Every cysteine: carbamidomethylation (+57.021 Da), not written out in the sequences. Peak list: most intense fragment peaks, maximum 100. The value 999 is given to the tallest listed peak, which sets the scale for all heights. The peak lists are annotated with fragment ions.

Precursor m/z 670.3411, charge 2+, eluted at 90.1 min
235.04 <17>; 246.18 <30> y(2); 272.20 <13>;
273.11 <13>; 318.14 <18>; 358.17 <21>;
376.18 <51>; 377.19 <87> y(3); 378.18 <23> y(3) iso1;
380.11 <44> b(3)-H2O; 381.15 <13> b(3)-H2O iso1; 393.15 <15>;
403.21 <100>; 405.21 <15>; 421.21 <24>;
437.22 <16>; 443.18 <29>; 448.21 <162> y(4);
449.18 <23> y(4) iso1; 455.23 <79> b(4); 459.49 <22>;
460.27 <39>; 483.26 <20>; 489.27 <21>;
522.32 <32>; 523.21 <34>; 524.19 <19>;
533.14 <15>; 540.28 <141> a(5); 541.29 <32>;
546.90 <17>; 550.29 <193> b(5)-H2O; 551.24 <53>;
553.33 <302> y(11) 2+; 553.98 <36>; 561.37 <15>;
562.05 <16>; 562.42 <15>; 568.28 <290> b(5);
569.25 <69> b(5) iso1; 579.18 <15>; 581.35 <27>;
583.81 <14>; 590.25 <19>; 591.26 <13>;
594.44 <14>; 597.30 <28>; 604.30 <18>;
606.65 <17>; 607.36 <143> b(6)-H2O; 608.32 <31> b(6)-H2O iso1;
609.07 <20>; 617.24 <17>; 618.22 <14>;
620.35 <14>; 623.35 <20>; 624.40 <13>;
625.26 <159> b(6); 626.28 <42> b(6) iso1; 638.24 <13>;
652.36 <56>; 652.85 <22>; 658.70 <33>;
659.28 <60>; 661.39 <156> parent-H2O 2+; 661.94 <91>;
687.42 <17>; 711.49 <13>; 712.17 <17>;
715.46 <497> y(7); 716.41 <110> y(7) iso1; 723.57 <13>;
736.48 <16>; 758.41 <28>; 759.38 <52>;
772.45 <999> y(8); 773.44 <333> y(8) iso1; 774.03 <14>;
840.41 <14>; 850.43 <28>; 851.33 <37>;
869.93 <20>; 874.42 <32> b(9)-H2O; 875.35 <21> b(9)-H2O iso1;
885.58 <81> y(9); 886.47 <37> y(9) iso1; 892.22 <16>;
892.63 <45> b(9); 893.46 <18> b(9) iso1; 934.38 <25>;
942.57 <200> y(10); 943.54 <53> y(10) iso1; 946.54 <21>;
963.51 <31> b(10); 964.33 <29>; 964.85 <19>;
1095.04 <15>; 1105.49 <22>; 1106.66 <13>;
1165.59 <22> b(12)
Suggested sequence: FSYGLGPGLAMAR
Reliability: secure
Modified residues: none
Chemical formula: C61H94N16O16S
Mass error: -5.8 ppm
Cleavages seen: 9 of 12
Neutral mass: 1338.668 Da
Order not fixed by the main ion series: F1-S2, P7-L9

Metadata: Species: Prymnesium parvum. Sample details: strain: 12B1; material: lyophilized cell pellet; extract: tryptic peptides (urea/SDS lysate). The digestion used trypsin. Spectra from Orbitrap Fusion, fragmentation method CID. Fragments were measured at unit resolution, so match them within 0.5 m/z.